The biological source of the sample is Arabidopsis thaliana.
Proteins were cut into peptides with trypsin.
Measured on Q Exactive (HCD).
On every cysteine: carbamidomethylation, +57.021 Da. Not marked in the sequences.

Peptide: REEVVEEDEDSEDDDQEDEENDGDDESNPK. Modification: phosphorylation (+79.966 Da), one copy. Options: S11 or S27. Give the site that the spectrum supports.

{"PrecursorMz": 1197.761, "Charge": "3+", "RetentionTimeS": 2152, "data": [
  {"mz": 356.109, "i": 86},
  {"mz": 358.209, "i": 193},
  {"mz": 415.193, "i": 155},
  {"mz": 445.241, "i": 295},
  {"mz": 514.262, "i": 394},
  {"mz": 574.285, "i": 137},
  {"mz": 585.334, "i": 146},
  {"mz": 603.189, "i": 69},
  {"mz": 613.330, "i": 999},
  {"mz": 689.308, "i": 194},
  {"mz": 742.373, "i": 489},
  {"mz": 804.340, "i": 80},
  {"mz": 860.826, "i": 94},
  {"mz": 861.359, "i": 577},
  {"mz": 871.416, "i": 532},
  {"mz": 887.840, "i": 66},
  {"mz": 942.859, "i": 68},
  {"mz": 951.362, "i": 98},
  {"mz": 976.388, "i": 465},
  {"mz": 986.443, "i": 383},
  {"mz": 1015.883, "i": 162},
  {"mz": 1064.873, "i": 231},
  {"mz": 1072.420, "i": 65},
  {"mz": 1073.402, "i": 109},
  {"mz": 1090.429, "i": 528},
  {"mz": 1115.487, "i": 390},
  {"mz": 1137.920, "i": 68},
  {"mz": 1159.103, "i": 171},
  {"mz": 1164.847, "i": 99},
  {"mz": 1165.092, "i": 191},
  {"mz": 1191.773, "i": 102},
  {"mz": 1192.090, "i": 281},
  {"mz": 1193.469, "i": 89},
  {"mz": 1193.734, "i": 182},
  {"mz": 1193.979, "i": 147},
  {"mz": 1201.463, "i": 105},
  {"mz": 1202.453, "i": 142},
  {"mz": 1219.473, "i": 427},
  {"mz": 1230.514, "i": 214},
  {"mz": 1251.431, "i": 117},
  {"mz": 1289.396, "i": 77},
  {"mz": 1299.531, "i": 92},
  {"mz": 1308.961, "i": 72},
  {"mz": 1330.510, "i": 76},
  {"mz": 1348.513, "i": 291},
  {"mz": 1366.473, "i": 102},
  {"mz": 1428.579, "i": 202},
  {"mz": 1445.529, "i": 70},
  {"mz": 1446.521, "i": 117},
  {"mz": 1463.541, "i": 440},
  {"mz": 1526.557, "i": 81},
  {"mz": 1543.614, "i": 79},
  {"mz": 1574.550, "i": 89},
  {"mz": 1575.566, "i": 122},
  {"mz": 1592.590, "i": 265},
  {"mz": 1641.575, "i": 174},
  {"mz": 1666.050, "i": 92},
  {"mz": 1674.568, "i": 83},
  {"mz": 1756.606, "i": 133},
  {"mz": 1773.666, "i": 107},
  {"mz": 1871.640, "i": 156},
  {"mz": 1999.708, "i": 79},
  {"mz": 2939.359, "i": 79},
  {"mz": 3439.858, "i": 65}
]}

Fits S11, not S27: y8 at 861.359, y9 at 976.388 and y10 at 1090.429. REEVVEEDEDS(ph)EDDDQEDEENDGDDESNPK, modified at S11.

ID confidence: high
Labelled peaks:
- 358.209: y3
- 415.193: b3
- 445.241: y4
- 514.262: b4
- 574.285: y5
- 585.334: a5
- 613.330: b5
- 689.308: y6
- 742.373: b6
- 804.340: y7
- 860.826: y15^2+
- 861.359: y8
- 871.416: b7
- 951.362: b16-H3PO4^2+
- 976.388: y9
- 986.443: b8
- 1015.883: b17-H3PO4^2+
- 1064.873: b17^2+
- 1072.420: y10-H2O
- 1073.402: y10-NH3
- 1090.429: y10
- 1115.487: b9
- 1137.920: b19-H3PO4^2+
- 1165.092: precursor-H3PO4^3+
- 1192.090: precursor-NH3^3+
- 1201.463: y11-H2O
- 1202.453: y11-NH3
- 1219.473: y11
- 1230.514: b10
- 1251.431: b20^2+
- 1299.531: b11-H3PO4
- 1330.510: y12-H2O
- 1348.513: y12
- 1428.579: b12-H3PO4
- 1445.529: y13-H2O
- 1446.521: y13-NH3
- 1463.541: y13
- 1526.557: b12
- 1543.614: b13-H3PO4
- 1575.566: y14-NH3
- 1592.590: y14
- 1641.575: b13
- 1666.050: b28-NH3^2+
- 1674.568: b28^2+
- 1756.606: b14
- 1773.666: b15-H3PO4
- 1871.640: b15
- 1999.708: b16